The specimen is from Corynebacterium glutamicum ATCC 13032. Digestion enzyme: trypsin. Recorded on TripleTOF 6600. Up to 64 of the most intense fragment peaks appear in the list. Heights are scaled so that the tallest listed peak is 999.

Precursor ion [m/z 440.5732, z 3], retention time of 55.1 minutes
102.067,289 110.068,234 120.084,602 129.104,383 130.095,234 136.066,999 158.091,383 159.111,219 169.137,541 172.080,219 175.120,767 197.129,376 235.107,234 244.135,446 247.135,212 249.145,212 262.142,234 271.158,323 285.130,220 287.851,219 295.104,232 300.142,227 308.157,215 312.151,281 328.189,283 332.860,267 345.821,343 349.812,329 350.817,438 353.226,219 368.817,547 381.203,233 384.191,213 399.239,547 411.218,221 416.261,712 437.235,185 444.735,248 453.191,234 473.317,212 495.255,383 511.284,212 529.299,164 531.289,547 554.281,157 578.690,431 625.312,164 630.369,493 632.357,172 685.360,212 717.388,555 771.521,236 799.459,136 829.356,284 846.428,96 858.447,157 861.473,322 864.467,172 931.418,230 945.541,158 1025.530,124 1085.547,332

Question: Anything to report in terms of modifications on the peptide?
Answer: No, none to report.

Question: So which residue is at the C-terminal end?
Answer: Residue: arginine (R).

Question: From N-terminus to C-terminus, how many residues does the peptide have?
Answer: Length: 11 residues.

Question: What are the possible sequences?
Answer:
* MKPVFSVDQIR	99%

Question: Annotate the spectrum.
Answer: 175.120 -> y1 | 416.261 -> y3 | 120.084 -> F immonium | 717.388 -> y6 | 399.239 -> y3-NH3 | 531.289 -> y4 | 630.369 -> y5 | 158.091 -> y1-NH3 | 864.467 -> y7

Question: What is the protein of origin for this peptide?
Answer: Bifunctional NAD(P)H-hydrate repair enzyme Nnr (nnr, Q8NSS3), residues 1 to 11.

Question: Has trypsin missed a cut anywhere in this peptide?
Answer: No, none.